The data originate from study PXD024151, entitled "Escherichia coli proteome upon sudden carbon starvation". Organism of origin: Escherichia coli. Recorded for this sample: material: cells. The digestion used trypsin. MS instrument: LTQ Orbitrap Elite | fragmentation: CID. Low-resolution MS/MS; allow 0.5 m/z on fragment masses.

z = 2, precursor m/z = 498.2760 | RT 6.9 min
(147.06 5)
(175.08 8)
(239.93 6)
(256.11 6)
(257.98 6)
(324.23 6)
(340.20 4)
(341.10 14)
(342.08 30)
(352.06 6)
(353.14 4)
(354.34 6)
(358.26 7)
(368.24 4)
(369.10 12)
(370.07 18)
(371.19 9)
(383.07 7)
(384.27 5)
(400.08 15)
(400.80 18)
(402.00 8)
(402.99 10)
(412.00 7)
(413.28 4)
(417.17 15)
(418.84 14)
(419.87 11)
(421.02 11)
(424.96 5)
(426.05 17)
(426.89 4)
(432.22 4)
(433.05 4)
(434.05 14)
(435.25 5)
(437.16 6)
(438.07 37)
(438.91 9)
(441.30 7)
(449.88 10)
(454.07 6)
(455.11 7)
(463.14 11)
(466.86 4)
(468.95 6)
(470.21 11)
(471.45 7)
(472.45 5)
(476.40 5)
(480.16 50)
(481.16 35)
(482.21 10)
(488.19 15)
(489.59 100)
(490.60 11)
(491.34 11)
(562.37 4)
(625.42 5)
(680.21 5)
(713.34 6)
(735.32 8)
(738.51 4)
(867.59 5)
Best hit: QELHAGGRK, 99%
Modifications: none
Precursor mass error: +6.6 ppm
Explained intensity: 30%
Protein: G/U mismatch-specific DNA glycosylase (mug, Q8XAN4)
Position in protein: 83-91
Protein's organism: Escherichia coli
Ions assigned: y1 147.06, b2 257.98, y3-H2O 342.08, y7 2+ 370.07, y4 417.17, y5 488.19, precursor-H2O 2+ 489.59, b4-NH3 491.34, b5-NH3 562.37, y6 625.42, y7 738.51, y8 867.59